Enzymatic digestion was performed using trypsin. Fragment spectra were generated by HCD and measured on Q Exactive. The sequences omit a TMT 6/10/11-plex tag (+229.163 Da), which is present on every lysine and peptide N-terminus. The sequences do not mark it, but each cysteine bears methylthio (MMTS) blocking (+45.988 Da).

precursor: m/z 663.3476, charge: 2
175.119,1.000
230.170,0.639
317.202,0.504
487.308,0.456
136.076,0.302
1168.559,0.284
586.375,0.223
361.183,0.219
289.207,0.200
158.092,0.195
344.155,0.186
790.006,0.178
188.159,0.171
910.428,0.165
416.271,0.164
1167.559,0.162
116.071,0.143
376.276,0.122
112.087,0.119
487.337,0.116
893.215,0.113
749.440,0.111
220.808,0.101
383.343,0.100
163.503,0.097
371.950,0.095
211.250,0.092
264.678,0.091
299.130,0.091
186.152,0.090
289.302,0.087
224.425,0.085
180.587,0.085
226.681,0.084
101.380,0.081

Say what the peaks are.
{"y1+": 175.119, "y3+": 361.183, "y8+": 910.428, "b1+": 317.202, "b2+": 416.271, "b3+": 487.308, "b4+": 586.375, "b5+": 749.440, "y1-NH3+": 158.092, "y3-NH3+": 344.155, "a1+": 289.207, "imm. R-NH3": 112.087, "imm. Y": 136.076, "intact tag": 230.170}

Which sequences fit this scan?
SVAVYSEADR (firm)